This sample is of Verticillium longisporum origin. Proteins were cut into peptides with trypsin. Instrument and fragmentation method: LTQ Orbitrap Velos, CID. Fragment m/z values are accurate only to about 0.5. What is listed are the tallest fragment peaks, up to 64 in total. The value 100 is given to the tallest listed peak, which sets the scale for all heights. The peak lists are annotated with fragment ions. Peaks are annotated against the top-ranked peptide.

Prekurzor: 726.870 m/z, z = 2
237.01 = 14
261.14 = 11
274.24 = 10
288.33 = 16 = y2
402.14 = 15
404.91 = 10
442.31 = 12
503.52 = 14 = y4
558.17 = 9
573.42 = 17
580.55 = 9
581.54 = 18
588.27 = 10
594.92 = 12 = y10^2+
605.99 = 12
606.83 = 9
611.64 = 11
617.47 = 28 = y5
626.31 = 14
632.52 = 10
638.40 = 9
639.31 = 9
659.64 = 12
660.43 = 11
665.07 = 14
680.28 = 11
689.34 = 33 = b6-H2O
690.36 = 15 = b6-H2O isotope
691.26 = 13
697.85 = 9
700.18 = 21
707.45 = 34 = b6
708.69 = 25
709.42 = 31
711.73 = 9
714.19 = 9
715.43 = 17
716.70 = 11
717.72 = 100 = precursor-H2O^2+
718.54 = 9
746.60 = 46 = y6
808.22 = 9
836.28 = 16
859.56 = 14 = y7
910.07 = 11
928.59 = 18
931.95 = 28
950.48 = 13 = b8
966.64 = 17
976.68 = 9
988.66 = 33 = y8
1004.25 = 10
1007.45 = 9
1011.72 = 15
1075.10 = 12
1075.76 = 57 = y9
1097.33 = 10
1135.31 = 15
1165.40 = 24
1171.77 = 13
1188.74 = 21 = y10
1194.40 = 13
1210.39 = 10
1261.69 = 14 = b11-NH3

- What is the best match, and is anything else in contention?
  1. TYLSELENTNIR: 0.99

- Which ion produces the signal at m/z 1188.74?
  m/z 1188.74 is assigned as y10, that is, the last 10 residues (LSELENTNIR), charge 1+.

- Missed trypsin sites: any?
  Count: 0.

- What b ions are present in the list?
  b6 and b8.

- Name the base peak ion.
  The ion precursor-H2O^2+ gives the peak at m/z 717.72; it corresponds to the whole peptide after loss of water.